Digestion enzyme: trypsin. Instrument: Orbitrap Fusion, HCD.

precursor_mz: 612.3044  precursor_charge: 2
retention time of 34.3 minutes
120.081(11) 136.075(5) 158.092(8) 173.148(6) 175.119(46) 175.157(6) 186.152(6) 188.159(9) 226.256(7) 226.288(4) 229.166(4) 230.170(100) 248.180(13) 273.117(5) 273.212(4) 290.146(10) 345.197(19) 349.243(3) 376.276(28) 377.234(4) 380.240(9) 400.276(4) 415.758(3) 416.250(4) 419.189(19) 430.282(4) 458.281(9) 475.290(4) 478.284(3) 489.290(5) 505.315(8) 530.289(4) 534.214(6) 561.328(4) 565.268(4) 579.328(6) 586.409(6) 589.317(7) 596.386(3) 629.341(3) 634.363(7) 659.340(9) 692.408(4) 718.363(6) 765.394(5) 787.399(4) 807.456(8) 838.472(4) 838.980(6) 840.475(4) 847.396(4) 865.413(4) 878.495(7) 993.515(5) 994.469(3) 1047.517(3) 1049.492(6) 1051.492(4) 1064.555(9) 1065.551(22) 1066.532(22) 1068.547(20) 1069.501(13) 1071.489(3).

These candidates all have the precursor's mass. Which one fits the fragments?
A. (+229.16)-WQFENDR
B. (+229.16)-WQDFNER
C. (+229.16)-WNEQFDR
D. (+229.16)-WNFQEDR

C, (+229.16)-WNEQFDR. The b and y ion matches total 4 for A, 5 for B, 8 for C and 6 for D.

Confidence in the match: high
Fragment annotation:
imm(F) 120.08
y1-NH3 158.09
y1 175.12
cleaved tag 230.17
y2-NH3 273.12
y2 290.15
b1 416.25
b2 530.29
y4 565.27
b3 659.34
b4 787.40
b6 1049.49